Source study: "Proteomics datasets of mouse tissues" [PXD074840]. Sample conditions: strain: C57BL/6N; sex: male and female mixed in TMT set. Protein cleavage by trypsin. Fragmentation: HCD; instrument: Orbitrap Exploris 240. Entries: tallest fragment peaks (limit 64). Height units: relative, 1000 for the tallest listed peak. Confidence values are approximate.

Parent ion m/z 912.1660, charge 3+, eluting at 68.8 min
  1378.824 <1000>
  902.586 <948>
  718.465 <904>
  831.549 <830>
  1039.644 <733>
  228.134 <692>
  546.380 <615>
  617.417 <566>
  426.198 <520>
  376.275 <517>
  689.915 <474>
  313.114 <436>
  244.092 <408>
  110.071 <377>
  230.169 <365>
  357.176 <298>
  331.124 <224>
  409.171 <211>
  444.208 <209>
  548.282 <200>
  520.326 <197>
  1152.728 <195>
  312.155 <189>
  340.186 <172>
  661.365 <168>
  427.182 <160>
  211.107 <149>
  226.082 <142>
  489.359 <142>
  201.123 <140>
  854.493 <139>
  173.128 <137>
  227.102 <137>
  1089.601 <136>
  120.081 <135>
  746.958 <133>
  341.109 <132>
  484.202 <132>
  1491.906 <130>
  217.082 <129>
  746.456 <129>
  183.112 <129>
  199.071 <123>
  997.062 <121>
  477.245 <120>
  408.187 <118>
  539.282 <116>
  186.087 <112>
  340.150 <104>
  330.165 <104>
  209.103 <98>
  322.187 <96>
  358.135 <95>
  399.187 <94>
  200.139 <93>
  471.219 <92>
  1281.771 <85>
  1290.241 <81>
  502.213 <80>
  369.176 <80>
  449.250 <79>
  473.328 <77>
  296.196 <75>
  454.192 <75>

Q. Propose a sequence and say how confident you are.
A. INESIGQGDLSELPELHALTAGLK[+229.1629] - confident

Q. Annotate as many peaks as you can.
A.
y1 +K[+229.1629] 376.275
y2 +L 489.359
y3 +G 546.380
y4 +A 617.417
y5 +T 718.465
y6 +L 831.549
y7 +A 902.586
y8 +H 1039.644
y8++ 520.326
y9 +L 1152.728
y10 +E 1281.771
y11 +P 1378.824
y11++ 689.915
y12 +L 1491.906
y12++ 746.456
y14++ +SE 854.493
y17++ +GDL 997.062
y19++ +GQ 1089.601
b2 +IN 228.134
b3 +E 357.176
b4 +S 444.208
b2-NH3 211.107
b3-NH3 340.150
b4-H2O 426.198
b4-NH3 427.182
b5-H2O 539.282
a2 200.139
internal SI-CO 173.128
internal SI-H2O 183.112
internal GQ 186.087
internal ES-H2O 199.071
internal SI 201.123
internal HA 209.103
internal ES 217.082
internal NE-H2O 226.082
internal PE 227.102
internal NE 244.092
internal ESI-H2O 312.155
internal NES-H2O 313.114
internal LHA 322.187
internal ESI 330.165
internal NES 331.124
internal ELP 340.186
internal GQGD 358.135
internal PELH 477.245
internal PELHA 548.282
internal PELHAL 661.365
imm H 110.071
whole tag 230.169
y12++ isotope 746.958

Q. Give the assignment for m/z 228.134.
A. Peak at m/z 228.134, assigned b2: the first 2 residues (IN), charge 1+.

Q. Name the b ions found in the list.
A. b2, b3 and b4.

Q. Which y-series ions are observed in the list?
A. y1, y2, y3, y4, y5, y6, y7, y8, y9, y10, y11, y12, y14, y17 and y19.

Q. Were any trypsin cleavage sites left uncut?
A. Zero missed sites.